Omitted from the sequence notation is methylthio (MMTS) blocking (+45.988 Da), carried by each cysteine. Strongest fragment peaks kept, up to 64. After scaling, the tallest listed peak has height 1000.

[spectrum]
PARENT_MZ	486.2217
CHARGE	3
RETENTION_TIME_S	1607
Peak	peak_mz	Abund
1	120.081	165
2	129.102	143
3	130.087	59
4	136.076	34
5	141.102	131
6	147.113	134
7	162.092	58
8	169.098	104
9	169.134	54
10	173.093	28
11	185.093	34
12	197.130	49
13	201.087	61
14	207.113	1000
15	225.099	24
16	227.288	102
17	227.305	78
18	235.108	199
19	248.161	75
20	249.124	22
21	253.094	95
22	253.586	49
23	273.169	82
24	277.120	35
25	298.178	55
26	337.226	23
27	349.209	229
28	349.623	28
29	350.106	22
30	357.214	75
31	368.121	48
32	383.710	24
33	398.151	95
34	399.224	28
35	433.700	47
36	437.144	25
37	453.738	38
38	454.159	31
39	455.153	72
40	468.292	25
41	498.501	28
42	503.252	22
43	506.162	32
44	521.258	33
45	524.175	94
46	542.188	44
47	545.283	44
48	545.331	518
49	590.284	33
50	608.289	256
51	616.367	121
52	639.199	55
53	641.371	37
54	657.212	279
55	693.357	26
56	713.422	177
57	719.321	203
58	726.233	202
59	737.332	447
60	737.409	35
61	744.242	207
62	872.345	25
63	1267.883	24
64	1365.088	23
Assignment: HDDSSDSPAPVTTK (confidence 0.99)
Mods: none
Calculated mass: 1455.6478 Da
Error: -3.1 ppm
Bond coverage: 11 of 13
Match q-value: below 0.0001
Precursor neutral mass: 1455.643 Da
Order not shown by the fragments: H1-D2, P10-V11
Interpreted peaks: 129.102 [y1-H2O]; 130.087 [y1-NH3]; 141.102 [internal PA-CO]; 147.113 [y1]; 169.098 [internal PA]; 169.134 [internal PV-CO]; 185.093 [internal SP]; 197.130 [internal PV]; 225.099 [a2]; 248.161 [y2]; 253.094 [b2]; 273.169 [y5++]; 298.178 [internal PVT]; 349.209 [y3]; 357.214 [y7++]; 368.121 [b3]; 399.224 [internal PVTT]; 437.144 [b4-H2O]; 455.153 [b4]; 524.175 [b5-H2O]; 542.188 [b5]; 545.331 [y5]; 616.367 [y6]; 639.199 [b6-H2O]; 657.212 [b6]; 713.422 [y7]; 726.233 [b7-H2O]; 744.242 [b7]

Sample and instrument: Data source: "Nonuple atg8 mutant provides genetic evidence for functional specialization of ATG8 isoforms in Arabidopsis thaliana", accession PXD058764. The origin of the sample is Arabidopsis thaliana. Protein cleavage by trypsin. Acquired on Orbitrap Exploris 480 with HCD.